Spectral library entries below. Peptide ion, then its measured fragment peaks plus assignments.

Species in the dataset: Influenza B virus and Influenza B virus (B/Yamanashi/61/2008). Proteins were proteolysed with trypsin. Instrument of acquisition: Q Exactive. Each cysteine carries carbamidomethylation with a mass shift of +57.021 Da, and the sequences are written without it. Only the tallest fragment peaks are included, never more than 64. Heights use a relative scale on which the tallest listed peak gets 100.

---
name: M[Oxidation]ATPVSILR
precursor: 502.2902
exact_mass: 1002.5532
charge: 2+
mz: [70.066, 72.082, 74.061, 84.046, 86.098, 87.045, 89.061, 91.058, 111.118, 127.087, 129.103, 130.033, 143.119, 153.103, 155.082, 159.077, 167.056, 169.134, 173.093, 175.120, 181.098, 185.166, 191.086, 194.093, 197.129, 199.182, 201.123, 210.027, 213.161, 219.081, 228.099, 228.136, 256.131, 258.092, 271.177, 280.165, 282.183, 284.162, 288.205, 290.172, 299.063, 300.193, 320.129, 342.726, 344.977, 353.222, 359.030, 379.233, 384.242, 401.289, 415.038, 461.281, 461.781, 470.291, 472.289, 488.321, 587.390, 667.412, 684.444, 741.464, 767.478, 785.493, 856.528, 866.511]
I: [13, 8, 22, 8, 17, 5, 5, 3, 4, 11, 2, 3, 2, 3, 30, 5, 8, 6, 3, 16, 2, 5, 29, 5, 6, 3, 2, 3, 5, 100, 4, 5, 17, 6, 4, 3, 2, 2, 4, 3, 18, 2, 13, 15, 4, 2, 9, 3, 8, 3, 5, 3, 3, 3, 4, 20, 10, 4, 94, 6, 3, 14, 4, 6]
ann: ["immonium P", "immonium V", "immonium T", null, "immonium L/I", null, null, null, null, null, null, null, null, null, "b2-CH4SO", null, null, "int PV-CO", "int AT", "y1", null, null, "a2", null, "int PV", null, "int SI", null, null, "b2", null, null, "b3-CH4SO", null, "y2-NH3", null, "int VSI-H2O", "int PVS", "y2", null, null, "int VSI", "b3", "y6++", null, null, null, null, "y7-H2O++", "y3", null, null, null, "parent-CH4SO++", null, "y4", "y5", "y6-NH3", "y6", null, "y7-H2O", "y7", "y8", null]
Posterior probability: 0.99